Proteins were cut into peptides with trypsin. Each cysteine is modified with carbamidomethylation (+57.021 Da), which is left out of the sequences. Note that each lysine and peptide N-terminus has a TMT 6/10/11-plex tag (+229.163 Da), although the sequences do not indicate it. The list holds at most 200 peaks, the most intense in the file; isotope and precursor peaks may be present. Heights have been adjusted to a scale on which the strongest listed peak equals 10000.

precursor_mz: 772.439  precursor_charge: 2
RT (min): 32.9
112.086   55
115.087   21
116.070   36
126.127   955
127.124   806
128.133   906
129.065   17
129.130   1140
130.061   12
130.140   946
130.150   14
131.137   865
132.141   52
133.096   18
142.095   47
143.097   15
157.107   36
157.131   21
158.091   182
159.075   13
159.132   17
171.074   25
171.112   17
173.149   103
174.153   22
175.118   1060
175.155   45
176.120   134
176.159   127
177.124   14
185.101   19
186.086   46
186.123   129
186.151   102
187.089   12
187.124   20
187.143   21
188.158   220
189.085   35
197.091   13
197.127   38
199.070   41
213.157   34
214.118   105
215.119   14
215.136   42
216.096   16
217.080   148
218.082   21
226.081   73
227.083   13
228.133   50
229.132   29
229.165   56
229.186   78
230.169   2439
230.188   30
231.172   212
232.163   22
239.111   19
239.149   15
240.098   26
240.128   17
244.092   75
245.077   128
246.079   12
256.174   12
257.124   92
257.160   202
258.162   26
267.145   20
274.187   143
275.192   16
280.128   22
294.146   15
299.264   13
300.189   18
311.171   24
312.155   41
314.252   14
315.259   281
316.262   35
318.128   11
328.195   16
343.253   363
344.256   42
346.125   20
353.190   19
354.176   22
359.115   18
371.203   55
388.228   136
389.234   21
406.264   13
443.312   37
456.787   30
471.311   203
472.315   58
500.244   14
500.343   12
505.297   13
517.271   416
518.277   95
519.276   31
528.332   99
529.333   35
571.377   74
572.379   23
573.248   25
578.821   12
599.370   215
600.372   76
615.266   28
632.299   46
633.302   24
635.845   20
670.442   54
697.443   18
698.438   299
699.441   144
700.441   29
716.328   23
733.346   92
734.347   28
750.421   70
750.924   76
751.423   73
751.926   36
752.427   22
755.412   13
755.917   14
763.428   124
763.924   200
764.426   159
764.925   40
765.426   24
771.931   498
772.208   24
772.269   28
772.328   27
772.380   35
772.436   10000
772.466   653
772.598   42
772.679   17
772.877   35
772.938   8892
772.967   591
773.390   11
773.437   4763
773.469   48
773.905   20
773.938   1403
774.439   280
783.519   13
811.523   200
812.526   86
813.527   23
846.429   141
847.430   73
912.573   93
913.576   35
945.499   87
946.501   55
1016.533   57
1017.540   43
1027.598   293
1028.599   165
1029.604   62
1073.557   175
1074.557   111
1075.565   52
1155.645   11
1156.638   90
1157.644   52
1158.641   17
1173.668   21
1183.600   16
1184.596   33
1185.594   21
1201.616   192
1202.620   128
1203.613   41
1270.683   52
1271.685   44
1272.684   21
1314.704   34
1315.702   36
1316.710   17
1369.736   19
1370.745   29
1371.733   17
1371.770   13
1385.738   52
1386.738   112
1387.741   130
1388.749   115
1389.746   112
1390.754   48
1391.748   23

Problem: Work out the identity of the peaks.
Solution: immonium R-NH3 112.086, reporter ion 126.127, reporter ion 127.124, reporter ion 128.133, internal GA 129.065, reporter ion 129.130, reporter ion 130.140, reporter ion 131.137, reporter ion M+1 132.141, y1-H2O+ 157.107, y1-NH3+ 158.091, internal AV 171.112, y1+ 175.118, y1+ M+1 176.120, y1+ M+2 177.124, internal QG 186.086, internal NV-CO 186.123, internal QG M+1 187.089, internal NV-CO M+1 187.124, internal TD-CO 189.085, internal TD-H2O 199.070, internal VL 213.157, internal NV 214.118, internal NV M+1 215.119, internal EN-CO 216.096, internal TD 217.080, internal TD M+1 218.082, internal EN-H2O 226.081, internal EN-H2O M+1 227.083, internal GAV 228.133, cleaved tag 230.169, cleaved tag M+1 231.172, internal EN 244.092, internal DE 245.077, internal DE M+1 246.079, y2-H2O+ 256.174, internal QGA 257.124, y2-NH3+ 257.160, y2-NH3+ M+1 258.162, y2+ 274.187, y2+ M+1 275.192, a1+ 315.259, a1+ M+1 316.262, b1+ 343.253, b1+ M+1 344.256, internal TDE 346.125, y3-NH3+ 371.203, y3+ 388.228, y3+ M+1 389.234, a2+ 443.312, b2+ 471.311, b2+ M+1 472.315, y4-NH3+ 500.244, a3+ 500.343, y4+ 517.271, y4+ M+1 518.277, y4+ M+2 519.276, b3+ 528.332, b3+ M+1 529.333, a4+ 571.377, a4+ M+1 572.379, b4+ 599.370, b4+ M+1 600.372, y5-NH3+ 615.266, y5+ 632.299, y5+ M+1 633.302, a5+ 670.442, b5+ 698.438, b5+ M+1 699.441, b5+ M+2 700.441, y6+ 733.346, y6+ M+1 734.347, precursor-H2O++ 763.428, precursor-NH3++ 763.924, precursor-NH3++ M+1 764.426, precursor-NH3++ M+2 764.925, precursor-NH3++ M+3 765.426, precursor++ 772.436, b6+ 811.523, b6+ M+1 812.526, b6+ M+2 813.527, y7+ 846.429, y7+ M+1 847.430, b7+ 912.573, b7+ M+1 913.576, y8+ 945.499, y8+ M+1 946.501, y9+ 1016.533, y9+ M+1 1017.540, b8+ 1027.598, b8+ M+1 1028.599, b8+ M+2 1029.604, y10+ 1073.557, y10+ M+1 1074.557, y10+ M+2 1075.565, b9+ 1156.638, b9+ M+1 1157.644, b9+ M+2 1158.641, y11-H2O+ 1183.600, y11-NH3+ 1184.596, y11-NH3+ M+1 1185.594, y11+ 1201.616, y11+ M+1 1202.620, y11+ M+2 1203.613, b10+ 1270.683, b10+ M+1 1271.685, b10+ M+2 1272.684

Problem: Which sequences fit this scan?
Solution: LQGAVLTDENVR
Confidence: 0.99
Close rivals: -

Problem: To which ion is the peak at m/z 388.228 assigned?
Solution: The ion y3+ gives the peak at m/z 388.228; it corresponds to the last 3 residues (NVR), charge 1+.

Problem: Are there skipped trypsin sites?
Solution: No missed sites.